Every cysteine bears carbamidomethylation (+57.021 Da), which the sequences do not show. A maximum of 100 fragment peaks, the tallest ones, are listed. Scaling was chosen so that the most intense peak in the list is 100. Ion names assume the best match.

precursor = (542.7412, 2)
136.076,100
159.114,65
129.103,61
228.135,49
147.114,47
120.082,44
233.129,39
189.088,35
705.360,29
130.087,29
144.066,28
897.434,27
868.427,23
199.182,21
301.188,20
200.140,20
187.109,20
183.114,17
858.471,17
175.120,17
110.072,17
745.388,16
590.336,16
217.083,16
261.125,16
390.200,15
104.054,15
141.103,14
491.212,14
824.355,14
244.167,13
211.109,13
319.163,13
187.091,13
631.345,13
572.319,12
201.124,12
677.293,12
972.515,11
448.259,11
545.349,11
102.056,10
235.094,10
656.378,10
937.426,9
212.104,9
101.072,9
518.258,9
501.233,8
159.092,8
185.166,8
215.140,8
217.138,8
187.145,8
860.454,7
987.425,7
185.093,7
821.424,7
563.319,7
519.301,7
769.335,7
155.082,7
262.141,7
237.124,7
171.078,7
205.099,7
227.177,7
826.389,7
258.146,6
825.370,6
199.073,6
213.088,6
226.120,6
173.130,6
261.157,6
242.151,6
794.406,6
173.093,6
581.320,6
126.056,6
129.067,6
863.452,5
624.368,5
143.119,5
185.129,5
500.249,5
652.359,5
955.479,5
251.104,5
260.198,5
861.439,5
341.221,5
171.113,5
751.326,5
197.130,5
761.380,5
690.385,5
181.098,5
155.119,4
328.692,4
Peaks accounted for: y1 = 147.114; y2 = 262.141; y3 = 319.163; y5 = 491.212; y6 = 677.293; y7 = 824.355; y8 = 987.425; b2 = 261.125; y1-H2O = 129.103; y1-NH3 = 130.087; a2 = 233.129; imm(F) = 120.082; imm(Y) = 136.076; imm(W) = 159.092
Plausible peptides:
1. PYFWGDGDK (highly likely, 95%)
Molecular formula: C52H65N11O15; Cleavages seen: 7 of 8; Neutral mass: 1083.468 Da; Order taken from the database: G5-D6

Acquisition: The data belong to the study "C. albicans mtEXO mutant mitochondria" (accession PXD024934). The sample was obtained from Candida albicans. Sample conditions: material: isolated mitochondria; extract: FASP trypsin digest. The protease here was trypsin. Which instrument and fragmentation? LTQ Orbitrap Elite and HCD.